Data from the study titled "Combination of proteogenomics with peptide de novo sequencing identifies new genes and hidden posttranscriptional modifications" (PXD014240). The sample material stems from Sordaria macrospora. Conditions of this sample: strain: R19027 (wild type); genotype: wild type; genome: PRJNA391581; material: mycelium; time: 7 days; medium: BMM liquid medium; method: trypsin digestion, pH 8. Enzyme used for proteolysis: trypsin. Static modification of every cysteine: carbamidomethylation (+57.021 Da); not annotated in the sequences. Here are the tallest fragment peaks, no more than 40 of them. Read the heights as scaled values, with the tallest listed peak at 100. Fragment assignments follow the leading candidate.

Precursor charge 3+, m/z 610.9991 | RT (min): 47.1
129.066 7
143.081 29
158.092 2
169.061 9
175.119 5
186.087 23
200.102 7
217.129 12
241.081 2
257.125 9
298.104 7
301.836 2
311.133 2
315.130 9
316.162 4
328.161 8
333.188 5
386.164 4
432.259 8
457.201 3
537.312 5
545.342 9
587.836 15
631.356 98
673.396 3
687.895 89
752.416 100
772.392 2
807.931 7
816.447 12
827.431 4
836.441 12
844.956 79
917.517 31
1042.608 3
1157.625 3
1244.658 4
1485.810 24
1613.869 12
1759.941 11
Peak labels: y1 +R (175.119), y3 +TG (333.188), y4 +V (432.259), y5 +L (545.342), y6 +Q (673.396), y8 +PF (917.517), y9^2+ +R (537.312), y10^2+ +T (587.836), y11^2+ +S (631.356), y12^2+ +I (687.895), y13^2+ +E (752.416), y14^2+ +Q (816.447), y15^2+ +G (844.956), y16 +A (1759.941), b2 +AA (143.081), b3 +G (200.102), b4 +Q (328.161), b5 +E (457.201), y1-NH3 (158.092), y3-NH3 (316.162), y11-NH3 (1244.658), y13-H2O (1485.810), y14-H2O (1613.869), y14-NH3^2+ (807.931), y15-NH3^2+ (836.441), b4-NH3 (311.133), internal-AG (129.066), internal-GQ (186.087), internal-AGQ (257.125), internal-GQE (315.130), internal-AGQE (386.164)
Potential peptides:
#1 AAGQEISTRPFQLVTGR - 99%
Modified residues: none | Calculated monoisotopic mass: 1829.9748 Da | Precursor error: +0.4 ppm | Backbone bonds with an ion: 14 of 16 | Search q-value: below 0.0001 | Taxon: Sordaria macrospora | Neutral mass: 1829.975 Da